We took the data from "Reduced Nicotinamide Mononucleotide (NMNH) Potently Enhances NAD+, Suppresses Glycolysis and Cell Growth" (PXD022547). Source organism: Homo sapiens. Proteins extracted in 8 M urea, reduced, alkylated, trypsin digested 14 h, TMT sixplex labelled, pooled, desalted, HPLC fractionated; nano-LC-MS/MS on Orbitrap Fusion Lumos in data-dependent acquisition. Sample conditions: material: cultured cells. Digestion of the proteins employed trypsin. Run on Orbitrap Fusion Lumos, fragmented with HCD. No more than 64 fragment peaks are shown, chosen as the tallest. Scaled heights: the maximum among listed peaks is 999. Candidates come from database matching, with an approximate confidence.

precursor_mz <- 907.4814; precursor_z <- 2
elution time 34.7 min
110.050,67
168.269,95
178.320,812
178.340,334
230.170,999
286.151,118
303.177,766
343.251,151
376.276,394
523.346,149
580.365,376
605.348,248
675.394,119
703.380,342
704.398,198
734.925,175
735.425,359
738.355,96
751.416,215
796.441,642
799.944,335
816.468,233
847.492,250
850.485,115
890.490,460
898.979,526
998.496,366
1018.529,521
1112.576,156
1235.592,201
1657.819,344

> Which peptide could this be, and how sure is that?
SEEK[TMT6plex]ISDSEGFK[TMT6plex] [0.99]

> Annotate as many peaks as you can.
mz,ion
376.276,y1
523.346,y2
580.365,y3
796.441,y5
998.496,y7
734.925,y9^2
703.380,b4
816.468,b5
1018.529,b7
898.979,parent-17^2
230.170,cleaved tag

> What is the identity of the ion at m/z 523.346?
The peak at m/z 523.346 belongs to y2, i.e. the last 2 residues (FK), charge 1+.